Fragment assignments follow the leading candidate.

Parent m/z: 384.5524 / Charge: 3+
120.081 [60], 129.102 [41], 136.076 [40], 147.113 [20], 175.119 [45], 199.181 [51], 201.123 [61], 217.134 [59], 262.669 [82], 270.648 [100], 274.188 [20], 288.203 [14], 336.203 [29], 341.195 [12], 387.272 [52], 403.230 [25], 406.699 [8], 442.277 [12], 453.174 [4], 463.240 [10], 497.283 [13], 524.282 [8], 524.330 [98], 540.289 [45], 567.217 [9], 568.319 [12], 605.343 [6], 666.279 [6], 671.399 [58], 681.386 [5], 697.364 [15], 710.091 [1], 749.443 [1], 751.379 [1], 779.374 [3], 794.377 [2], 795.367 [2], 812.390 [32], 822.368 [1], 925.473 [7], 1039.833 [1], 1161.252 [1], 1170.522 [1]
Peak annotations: 147.113 is y1 +K | 497.283 is y4 +HNV | 568.319 is y5 +A | 697.364 is y6 +E | 812.390 is y7 +D | 406.699 is y7++ | 925.473 is y8 +L | 463.240 is y8++ | 129.102 is y1-H2O | 794.377 is y7-H2O | 795.367 is y7-NH3 | 199.181 is a2
Peptide: IILDEAHNVK, very high
PTMs: none | Elemental formula: C51H86N14O16 | Precursor error: +0.6 ppm | Intensity explained: 20% | Cleavages seen: 6 of 9 | Protein match: Transcription termination factor 2 (TTF2, Q9UNY4) | Neutral mass: 1150.635 Da | Stretches of unproven order: H7-V9

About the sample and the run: Organism: Homo sapiens. Recorded for this sample: strain: MDA-MB-231; material: cell lysate; extract: RNA pull-down with biotinylated antisense probe, on-bead tryptic digest. The protease here was trypsin. Acquired on Orbitrap Exploris 480 with HCD.